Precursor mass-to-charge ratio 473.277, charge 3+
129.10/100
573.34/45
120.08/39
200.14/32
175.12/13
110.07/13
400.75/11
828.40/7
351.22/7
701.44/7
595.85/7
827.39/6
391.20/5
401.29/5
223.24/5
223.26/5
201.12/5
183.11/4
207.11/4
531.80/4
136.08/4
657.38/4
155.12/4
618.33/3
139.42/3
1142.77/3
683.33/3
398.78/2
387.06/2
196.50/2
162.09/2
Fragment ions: 175.12 y(1); 401.29 y(3); 573.34 y(5); 701.44 y(6); 351.22 y(6)^2; 400.75 y(7)^2; 531.80 y(9)^2; 595.85 y(10)^2; 618.33 b(5); 200.14 a(2); 391.20 KFD internal; 120.08 imm. F
Peptide call: NIKFDVKGDLLR - 99%
Modifications: none
Cleavages seen: 7 of 11
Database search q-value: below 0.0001
Taxon: Nitrososphaera viennensis
Residues whose order the peaks leave open: N1-I2, F4-D5, G8-D9

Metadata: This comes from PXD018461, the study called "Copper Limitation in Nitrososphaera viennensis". Sample origin: Nitrososphaera viennensis EN76. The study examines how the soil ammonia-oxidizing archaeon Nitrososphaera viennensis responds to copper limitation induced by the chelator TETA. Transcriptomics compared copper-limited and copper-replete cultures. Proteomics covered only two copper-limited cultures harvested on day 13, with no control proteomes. Experimental condition: strain: EN76; material: cells; treatment: copper limitation (TETA chelator); time: 13 days; extract: TRIzol protein extract. Proteins were digested with trypsin. Instrument | Q Exactive Plus. Peaks come from MaxQuant's processed lists, in which most multiply charged fragments are given as 1+.